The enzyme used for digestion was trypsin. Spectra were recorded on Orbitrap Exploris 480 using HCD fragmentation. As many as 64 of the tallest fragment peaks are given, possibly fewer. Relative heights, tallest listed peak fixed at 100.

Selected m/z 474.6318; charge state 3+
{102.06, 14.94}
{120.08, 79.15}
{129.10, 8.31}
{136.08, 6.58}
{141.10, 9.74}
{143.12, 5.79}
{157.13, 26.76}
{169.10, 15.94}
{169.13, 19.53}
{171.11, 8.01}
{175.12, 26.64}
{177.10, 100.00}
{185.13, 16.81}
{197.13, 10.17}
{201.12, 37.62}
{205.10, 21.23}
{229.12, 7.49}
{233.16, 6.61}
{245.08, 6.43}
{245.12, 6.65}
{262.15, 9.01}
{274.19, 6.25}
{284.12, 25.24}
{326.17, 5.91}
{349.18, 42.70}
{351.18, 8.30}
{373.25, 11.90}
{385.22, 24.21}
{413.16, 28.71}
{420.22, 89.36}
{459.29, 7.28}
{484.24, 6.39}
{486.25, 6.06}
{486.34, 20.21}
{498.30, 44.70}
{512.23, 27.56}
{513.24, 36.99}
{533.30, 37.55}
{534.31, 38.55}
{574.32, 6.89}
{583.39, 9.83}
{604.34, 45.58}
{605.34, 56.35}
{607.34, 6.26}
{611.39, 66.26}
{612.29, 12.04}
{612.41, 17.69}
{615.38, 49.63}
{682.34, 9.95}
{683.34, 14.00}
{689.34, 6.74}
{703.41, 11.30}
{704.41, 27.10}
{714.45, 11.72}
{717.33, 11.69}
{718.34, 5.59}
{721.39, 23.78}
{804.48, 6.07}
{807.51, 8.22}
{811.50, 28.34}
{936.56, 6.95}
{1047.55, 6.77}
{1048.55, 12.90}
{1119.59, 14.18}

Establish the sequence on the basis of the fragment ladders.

Converting the precursor at m/z 474.6318 (3+) to neutral mass gives 1420.874 Da.

With water plus a proton (19.018) as the starting point, the y ladder from the C-terminus reads:
y1 175.12: +156.10 = R
y2 274.19: +99.07 = V
y3 373.25: +99.06 = V
y4 486.34: +113.09 = L/I
y5 615.38: +129.04 = E
y6 714.45: +99.07 = V
y7 811.50: +97.05 = P
How far from the last y ion to MH+? 610.38 = an unassigned stretch

Starting from a proton (1.007), the b series reads from the N-terminus:
b(n) 385.22: +384.21 = an unassigned stretch
b(n) 498.30: +113.08 = L/I
b(n) 611.39: +113.09 = L/I
b(n) 807.51: +196.12 = a gap, perhaps P + V
b(n) 936.56: +129.05 = E

Sequence with mass gaps: <gap 384.21>LLPVELVVR. L stands for leucine or isoleucine, which have the same mass.

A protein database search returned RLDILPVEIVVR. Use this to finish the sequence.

384.21: RLD, 384.212 by calculation
Total: 1420.877 Da calculated, 1420.874 Da from the precursor.

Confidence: very high, 99%
Interpreted peaks: y1 = 175.12, y2 = 274.19, y3 = 373.25, y4 = 486.34, y5 = 615.38, y6 = 714.45, y7 = 811.50, b3 = 385.22, b4 = 498.30, b5 = 611.39, b7 = 807.51, b8 = 936.56, a5 = 583.39, internal PVE = 326.17, imm E = 102.06
Looks chimeric with: GFPADEVVALASSR, 3+, precursor 473.58. Ions: b2 = 205.10, y2 = 262.15, y3 = 349.18, y4 = 420.22, y5 = 533.30, y6 = 604.34, y7 = 703.41